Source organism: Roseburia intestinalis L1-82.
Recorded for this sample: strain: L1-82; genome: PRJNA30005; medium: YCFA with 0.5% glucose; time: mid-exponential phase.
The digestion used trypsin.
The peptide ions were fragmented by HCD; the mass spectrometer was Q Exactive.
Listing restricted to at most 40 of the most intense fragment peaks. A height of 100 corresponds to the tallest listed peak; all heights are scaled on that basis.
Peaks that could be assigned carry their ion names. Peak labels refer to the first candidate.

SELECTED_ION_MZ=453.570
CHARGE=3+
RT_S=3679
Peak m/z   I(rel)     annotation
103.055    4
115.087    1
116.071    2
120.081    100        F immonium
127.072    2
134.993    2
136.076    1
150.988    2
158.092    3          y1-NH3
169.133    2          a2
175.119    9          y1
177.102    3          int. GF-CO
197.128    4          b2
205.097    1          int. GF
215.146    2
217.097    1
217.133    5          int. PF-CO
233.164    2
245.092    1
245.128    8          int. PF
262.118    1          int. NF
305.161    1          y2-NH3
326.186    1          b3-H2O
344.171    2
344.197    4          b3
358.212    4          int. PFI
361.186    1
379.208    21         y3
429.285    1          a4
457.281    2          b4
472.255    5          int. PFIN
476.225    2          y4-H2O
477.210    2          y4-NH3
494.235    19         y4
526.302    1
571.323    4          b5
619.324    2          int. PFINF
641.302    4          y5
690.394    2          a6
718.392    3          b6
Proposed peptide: VPFINFFDGFR
Confidence: near certain
Molecular formula: C68H91N15O15
Theoretical neutral mass: 1357.6819 Da
Matched intensity: 90%
Backbone bonds with an ion: 8 of 10
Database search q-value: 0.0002
Protein match: Pyruvate:ferredoxin oxidoreductase (nifJ, C7GD83)
Location: 165-175
Organism: Roseburia intestinalis